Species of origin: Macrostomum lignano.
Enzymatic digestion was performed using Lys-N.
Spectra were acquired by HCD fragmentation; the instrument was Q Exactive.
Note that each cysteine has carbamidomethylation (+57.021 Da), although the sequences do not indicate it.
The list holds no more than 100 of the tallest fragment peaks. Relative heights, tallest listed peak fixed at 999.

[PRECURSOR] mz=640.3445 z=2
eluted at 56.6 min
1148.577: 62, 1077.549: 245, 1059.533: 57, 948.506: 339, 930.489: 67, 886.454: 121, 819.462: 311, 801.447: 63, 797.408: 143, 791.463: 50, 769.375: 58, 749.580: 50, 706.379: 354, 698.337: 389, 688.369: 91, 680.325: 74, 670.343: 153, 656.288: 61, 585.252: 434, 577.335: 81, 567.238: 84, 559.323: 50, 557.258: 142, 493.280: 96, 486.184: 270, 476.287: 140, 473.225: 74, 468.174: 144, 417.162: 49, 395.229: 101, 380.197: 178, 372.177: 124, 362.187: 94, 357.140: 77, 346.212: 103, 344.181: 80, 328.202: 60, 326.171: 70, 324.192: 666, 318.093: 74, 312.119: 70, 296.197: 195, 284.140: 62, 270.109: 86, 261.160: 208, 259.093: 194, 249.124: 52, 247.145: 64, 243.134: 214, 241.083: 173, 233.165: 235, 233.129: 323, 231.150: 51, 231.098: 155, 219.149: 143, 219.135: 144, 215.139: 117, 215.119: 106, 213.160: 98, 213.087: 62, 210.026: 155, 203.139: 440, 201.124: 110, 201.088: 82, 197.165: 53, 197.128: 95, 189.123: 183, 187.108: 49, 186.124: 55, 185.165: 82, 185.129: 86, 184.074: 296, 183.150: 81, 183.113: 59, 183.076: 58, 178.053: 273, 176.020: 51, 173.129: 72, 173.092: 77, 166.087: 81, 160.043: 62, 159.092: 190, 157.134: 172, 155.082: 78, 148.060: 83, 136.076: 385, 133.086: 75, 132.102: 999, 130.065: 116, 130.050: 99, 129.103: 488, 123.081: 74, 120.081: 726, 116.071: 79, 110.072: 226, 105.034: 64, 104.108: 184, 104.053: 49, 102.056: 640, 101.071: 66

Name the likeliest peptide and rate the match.
1. KTFVTELEEAL	0.99

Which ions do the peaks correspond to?
102.056 Imm-E | 120.081 Imm-F | 132.102 y1 | 185.129 y2-H2O | 203.139 y2 | 326.171 TEL-H2O internal | 344.181 TEL internal | 372.177 ELE internal | 473.225 TELE internal | 476.287 b4 | 559.323 b5-H2O | 577.335 b5 | 688.369 b6-H2O | 706.379 b6 | 791.463 a7 | 801.447 b7-H2O | 819.462 b7 | 930.489 b8-H2O | 948.506 b8 | 1059.533 b9-H2O | 1077.549 b9 | 1148.577 b10

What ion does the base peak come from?
That's y1 at m/z 132.102, in other words the last residue (L), charge 1+.